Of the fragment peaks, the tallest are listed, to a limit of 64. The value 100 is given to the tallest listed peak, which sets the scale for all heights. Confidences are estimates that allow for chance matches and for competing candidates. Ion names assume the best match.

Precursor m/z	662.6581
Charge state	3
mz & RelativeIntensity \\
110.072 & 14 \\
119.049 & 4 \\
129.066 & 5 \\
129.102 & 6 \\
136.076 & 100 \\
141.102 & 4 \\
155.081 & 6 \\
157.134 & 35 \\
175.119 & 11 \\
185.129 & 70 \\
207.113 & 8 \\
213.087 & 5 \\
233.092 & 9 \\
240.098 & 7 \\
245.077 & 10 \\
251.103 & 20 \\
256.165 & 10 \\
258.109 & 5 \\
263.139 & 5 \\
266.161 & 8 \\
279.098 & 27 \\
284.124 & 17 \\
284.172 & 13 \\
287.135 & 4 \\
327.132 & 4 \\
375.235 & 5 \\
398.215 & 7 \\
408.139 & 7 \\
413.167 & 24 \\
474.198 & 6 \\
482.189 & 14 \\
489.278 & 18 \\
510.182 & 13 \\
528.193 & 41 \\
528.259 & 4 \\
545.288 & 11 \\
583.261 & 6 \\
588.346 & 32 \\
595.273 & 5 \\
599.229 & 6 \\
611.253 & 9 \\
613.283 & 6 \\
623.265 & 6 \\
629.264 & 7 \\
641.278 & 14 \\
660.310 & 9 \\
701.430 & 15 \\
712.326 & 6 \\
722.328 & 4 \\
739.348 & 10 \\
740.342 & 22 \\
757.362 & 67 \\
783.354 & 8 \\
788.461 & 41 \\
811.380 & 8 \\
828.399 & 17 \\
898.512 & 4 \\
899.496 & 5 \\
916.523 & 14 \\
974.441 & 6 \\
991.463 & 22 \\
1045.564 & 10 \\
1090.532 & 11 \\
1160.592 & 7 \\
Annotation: imm H at 110.07 | y1-H2O at 129.10 | imm Y at 136.08 | internal PG at 155.08 | a2 at 157.13 | b2 at 185.13 | internal PD at 213.09 | internal ED at 245.08 | b3 at 256.17 | internal VY at 263.14 | y2-H2O at 266.16 | internal PGE at 284.12 | y2 at 284.17 | y3 at 398.22 | internal PGEE at 413.17 | internal PDFN at 474.20 | internal PGEED at 528.19 | y4-NH3 at 528.26 | y4 at 545.29 | internal PDFNH at 611.25 | internal PGEEDI at 641.28 | y5 at 660.31 | y6-H2O at 739.35 | y6-NH3 at 740.34 | y6 at 757.36 | b8 at 783.35 | y7-NH3 at 811.38 | y7 at 828.40 | y8-NH3 at 974.44 | y8 at 991.46 | y9 at 1090.53
Possible peptides:
  IAAPGEEDIVYAPDFNHK 99%
Modifications: none
Chemical formula: C90H132N22O29
Calculated monoisotopic mass: 1984.9531 Da
Bond coverage: 11 of 17
Measured neutral mass: 1984.952 Da
Residues the ladder does not order: I1-A2, P4-D8, H17-K18

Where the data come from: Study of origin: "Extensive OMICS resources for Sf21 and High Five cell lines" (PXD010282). Organisms in this study: Spodoptera frugiperda and Trichoplusia ni. Proteolysis was carried out with trypsin. The peak lists were processed by MaxQuant, which moves fragments of known charge to their 1+ m/z.